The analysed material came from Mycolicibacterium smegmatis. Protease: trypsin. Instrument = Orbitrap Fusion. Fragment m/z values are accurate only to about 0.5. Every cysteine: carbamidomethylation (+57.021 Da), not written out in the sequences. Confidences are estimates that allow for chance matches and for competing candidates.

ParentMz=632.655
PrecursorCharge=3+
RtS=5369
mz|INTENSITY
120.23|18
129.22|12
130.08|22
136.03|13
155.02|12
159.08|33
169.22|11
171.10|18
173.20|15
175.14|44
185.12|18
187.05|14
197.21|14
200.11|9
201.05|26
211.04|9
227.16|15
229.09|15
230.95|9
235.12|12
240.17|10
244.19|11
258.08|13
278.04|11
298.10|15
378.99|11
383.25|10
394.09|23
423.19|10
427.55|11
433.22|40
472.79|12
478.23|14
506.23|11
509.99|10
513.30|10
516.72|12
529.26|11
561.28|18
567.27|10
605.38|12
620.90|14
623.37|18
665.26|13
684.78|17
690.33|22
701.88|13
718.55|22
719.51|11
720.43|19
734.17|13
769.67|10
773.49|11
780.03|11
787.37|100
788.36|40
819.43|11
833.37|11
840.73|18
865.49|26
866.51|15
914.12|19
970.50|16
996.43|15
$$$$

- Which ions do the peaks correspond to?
  175.14 is y1 +R, 561.28 is y4 +AWE, 690.33 is y5 +E, 787.37 is y6 +P, 516.72 is y8++ +MI, 201.05 is b2 +SL, 298.10 is b3 +P, 506.23 is b5 +HA, 605.38 is b6 +V, 865.49 is b8 +LM(ox), 433.22 is b8++, 996.43 is b9 +M, 173.20 is a2, 159.08 is imm(W), 788.36 is y6 iso1, 866.51 is b8 iso1

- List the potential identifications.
    SLPHAVLM(ox)MIPEAWER (prob. 0.95)

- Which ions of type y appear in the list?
  y1, y4, y5, y6 and y8.